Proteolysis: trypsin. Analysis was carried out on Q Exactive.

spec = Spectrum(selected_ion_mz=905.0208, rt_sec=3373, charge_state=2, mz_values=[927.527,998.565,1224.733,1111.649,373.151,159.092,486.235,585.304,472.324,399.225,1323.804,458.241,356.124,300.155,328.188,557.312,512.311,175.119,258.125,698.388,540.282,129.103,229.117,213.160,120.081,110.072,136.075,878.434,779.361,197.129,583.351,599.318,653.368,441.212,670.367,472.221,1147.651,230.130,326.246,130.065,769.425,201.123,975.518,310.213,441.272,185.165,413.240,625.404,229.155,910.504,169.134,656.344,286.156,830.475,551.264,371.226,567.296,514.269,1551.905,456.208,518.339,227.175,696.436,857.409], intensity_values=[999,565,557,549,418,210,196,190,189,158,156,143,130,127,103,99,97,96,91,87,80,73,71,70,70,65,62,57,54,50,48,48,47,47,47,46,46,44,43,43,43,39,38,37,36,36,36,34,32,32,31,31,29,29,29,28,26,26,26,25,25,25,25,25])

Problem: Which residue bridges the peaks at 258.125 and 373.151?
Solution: Spacing 115.026 -> aspartate (D), residue mass 115.027.

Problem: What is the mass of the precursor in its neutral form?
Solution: 1808.027 Da, which is the difference m/z − 1.00728 multiplied by 2.

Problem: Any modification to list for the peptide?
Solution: No reportable modification.

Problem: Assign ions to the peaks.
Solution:
| m/z | ion |
|---|---|
| 175.119 | y1 |
| 472.324 | y4 |
| 830.475 | y8 |
| 927.527 | y9 |
| 998.565 | y10 |
| 1111.649 | y11 |
| 1224.733 | y12 |
| 1323.804 | y13 |
| 1551.905 | y15 |
| 258.125 | b2 |
| 373.151 | b3 |
| 486.235 | b4 |
| 585.304 | b5 |
| 698.388 | b6 |
| 910.504 | y9-NH3 |
| 567.296 | b5-H2O |
| 230.130 | a2 |
| 458.241 | a4 |
| 557.312 | a5 |
| 185.165 | internal-LV-CO |
| 201.123 | internal-DL-CO |
| 213.160 | internal-LV |
| 227.175 | internal-IL |
| 229.117 | internal-DL |
| 300.155 | internal-ADL |
| 326.246 | internal-LVI |
| 328.188 | internal-DLV |
| 399.225 | internal-ADLV |
| 413.240 | internal-ADLL |
| 441.272 | internal-DLVI |
| 456.208 | internal-PATAD |
| 159.092 | immonium W |

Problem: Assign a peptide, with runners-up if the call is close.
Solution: WADLVILAPATADLLAR
Confidence: very strong, 99%